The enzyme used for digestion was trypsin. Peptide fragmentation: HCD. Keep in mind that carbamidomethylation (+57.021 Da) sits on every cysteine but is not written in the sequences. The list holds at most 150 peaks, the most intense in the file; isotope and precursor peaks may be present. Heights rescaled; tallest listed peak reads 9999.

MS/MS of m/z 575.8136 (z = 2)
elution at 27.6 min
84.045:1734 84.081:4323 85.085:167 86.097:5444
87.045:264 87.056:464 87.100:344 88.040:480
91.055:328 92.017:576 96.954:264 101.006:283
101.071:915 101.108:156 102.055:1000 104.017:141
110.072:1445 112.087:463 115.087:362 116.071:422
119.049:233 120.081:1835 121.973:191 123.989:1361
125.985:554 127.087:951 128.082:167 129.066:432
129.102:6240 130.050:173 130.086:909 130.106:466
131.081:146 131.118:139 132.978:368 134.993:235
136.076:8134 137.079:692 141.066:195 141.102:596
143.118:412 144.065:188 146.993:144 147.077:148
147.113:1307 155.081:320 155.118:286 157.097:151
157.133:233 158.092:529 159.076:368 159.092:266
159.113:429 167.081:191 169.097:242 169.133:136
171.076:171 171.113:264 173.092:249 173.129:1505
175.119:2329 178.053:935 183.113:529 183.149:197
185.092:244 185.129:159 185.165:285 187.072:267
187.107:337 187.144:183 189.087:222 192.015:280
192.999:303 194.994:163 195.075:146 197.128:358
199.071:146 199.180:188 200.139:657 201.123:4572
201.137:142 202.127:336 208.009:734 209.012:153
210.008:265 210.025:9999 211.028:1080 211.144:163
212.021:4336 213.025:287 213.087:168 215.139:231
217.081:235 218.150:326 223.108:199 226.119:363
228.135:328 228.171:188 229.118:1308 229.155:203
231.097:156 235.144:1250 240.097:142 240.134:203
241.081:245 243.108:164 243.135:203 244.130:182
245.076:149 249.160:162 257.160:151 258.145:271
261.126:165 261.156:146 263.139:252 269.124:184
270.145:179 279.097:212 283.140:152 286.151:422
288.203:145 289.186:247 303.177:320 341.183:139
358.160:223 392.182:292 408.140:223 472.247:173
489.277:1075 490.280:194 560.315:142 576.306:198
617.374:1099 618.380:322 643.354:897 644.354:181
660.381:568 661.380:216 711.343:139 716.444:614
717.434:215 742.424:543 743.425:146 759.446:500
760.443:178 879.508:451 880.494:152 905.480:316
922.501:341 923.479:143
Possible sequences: {"DLYVK[Carbamyl]SVQR": "fair, 75%"}
Identified fragments: 84.045 immonium Q-NH3; 86.097 immonium L/I; 87.100 immonium L/I+i; 88.040 a1; 101.071 immonium Q; 112.087 immonium R-NH3; 136.076 immonium Y; 137.079 immonium Y+i; 158.092 y1-NH3; 175.119 y1; 201.123 a2; 202.127 a2+i; 229.118 b2; 286.151 y2-NH3; 303.177 y2; 392.182 b3; 472.247 y4-NH3; 489.277 y4; 490.280 y4+i; 643.354 y5-NH3; 644.354 y5-NH3+i; 660.381 y5; 661.380 y5+i; 742.424 y6-NH3; 743.425 y6-NH3+i; 759.446 y6; 760.443 y6+i; 905.480 y7-NH3; 922.501 y7